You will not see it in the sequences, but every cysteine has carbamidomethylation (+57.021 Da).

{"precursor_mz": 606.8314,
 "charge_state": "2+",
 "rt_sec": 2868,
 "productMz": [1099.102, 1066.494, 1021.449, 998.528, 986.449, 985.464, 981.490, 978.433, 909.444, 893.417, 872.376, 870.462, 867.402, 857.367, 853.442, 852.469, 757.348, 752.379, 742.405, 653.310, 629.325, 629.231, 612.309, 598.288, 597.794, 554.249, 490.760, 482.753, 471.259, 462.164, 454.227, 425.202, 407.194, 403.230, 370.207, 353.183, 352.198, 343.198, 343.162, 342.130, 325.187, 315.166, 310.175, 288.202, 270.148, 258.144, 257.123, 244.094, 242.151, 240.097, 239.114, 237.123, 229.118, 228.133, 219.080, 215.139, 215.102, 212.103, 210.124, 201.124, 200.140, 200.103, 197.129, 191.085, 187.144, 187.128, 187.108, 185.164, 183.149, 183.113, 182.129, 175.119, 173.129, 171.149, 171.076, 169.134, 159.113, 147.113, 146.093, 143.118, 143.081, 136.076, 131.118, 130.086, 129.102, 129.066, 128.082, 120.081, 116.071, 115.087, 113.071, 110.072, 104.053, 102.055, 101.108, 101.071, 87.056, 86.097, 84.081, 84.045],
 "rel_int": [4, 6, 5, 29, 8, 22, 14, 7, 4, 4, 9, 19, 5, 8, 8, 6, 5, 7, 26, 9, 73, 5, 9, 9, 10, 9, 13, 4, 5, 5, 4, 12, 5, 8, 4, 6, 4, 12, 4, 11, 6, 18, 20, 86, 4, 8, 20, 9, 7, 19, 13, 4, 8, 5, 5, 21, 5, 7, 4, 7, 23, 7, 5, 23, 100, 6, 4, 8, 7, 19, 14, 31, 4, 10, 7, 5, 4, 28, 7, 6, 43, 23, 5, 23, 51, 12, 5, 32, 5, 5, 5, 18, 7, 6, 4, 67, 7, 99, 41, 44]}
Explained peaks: immonium E-18 = 84.05, immonium L/I = 86.10, immonium Q = 101.07, immonium E = 102.06, y1 = 175.12, a2 = 187.14, b2-18 = 197.13, b2 = 215.14, y2 = 288.20, y5^2+ = 315.17, b3-18 = 325.19, PED internal = 342.13, b3 = 343.20, IQQ internal = 370.21, y3 = 403.23, b4-17 = 454.23, b4 = 471.26, y8-18^2+ = 490.76, y5 = 629.33, y6 = 742.41, y7-17 = 853.44, y7 = 870.46, y8-17 = 981.49, y8 = 998.53
Sequence: TIQQLPEDLR [firm, 99%]
Modifications: none
Calculated monoisotopic mass: 1211.6510 Da
Error: -2.3 ppm
Bond coverage: 7 of 9
Measured neutral mass: 1211.648 Da
Stretches of unproven order: T1-I2, P6-E7

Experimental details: Digestion enzyme: trypsin. Instrument: Q Exactive, HCD.